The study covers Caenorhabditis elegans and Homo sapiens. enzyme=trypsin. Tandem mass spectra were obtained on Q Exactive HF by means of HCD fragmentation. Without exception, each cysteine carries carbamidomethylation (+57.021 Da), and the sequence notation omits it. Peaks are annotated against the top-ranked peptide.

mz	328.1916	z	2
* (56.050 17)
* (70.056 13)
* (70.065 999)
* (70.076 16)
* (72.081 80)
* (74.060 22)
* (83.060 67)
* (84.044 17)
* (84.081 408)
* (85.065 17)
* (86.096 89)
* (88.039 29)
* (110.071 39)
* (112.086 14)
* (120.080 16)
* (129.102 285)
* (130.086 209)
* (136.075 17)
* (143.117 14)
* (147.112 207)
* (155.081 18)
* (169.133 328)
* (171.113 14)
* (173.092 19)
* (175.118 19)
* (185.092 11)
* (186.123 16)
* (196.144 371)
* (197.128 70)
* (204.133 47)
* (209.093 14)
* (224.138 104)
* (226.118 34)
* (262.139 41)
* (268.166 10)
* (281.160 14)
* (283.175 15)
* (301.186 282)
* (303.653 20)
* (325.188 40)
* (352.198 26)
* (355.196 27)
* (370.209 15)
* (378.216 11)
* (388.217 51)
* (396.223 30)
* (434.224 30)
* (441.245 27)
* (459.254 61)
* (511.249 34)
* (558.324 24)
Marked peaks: immonium P 70.065; immonium V 72.081; immonium K-NH3 84.081; y(1)-H2O 129.102; y(1)-NH3 130.086; int. VA-CO 143.117; y(1) 147.112; int. PG 155.081; a(2) 169.133; int. VA 171.113; int. SP 185.092; y(2)-H2O 186.123; b(2) 197.128; y(2) 204.133; b(3) 268.166; y(3)-H2O 283.175; y(3) 301.186; b(4) 355.196; y(4)-H2O 370.209; y(4) 388.217; y(5)-H2O 441.245; y(5) 459.254; y(6) 558.324
Assignment: PVASPGK
Probability correct: 0.99
Next best: none found
Calculated mass: 654.3701 Da; Mass error: -2.2 ppm; Bond coverage: 6 of 6; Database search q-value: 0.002; Protein's organism: Homo sapiens; Observed mass: 654.369 Da; Order taken from the database: none